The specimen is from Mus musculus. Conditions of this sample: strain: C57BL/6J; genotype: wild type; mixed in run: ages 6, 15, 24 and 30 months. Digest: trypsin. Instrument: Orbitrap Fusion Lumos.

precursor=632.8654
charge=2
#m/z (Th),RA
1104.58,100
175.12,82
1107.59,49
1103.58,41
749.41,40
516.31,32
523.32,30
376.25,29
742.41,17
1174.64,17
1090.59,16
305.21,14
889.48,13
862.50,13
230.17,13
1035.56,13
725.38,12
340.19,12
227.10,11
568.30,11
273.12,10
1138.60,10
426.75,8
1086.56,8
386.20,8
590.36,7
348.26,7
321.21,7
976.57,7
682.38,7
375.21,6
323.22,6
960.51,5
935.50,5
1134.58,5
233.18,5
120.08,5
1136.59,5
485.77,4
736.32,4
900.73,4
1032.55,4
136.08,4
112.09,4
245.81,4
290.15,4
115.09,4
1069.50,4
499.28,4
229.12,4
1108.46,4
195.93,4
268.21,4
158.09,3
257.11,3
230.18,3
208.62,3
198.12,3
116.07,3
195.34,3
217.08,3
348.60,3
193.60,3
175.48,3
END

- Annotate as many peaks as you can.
  - y1 +R, 175.12
- y2 +D, 290.15
- y4 +LL, 516.31
- y6 +PE, 742.41
- y7 +F, 889.48
- b1 +[TMTpro]-A, 376.25
- b2 +F, 523.32
- b4 +PE, 749.41
- b5 +L, 862.50
- y1-NH3, 158.09
- y2-NH3, 273.12
- y3-NH3, 386.20
- y6-NH3, 725.38
- a1, 348.26
- internal PE, 227.10
- internal LD, 229.12
- internal PEL, 340.19
- internal PELLD, 568.30
- imm R-NH3, 112.09
- imm F, 120.08
- cleaved tag, 305.21

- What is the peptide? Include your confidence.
  #1 [TMTpro]-AFPELLDR, 99%

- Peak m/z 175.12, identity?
  mz=175.12; ion=y1; description=the last residue (R), charge 1+

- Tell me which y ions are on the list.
  y1, y2, y4, y6 and y7.

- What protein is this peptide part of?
  Solute carrier family 22 member 12 (Slc22a12, Q8CFZ5), residues 2 to 9.

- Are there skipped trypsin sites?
  Count: 0.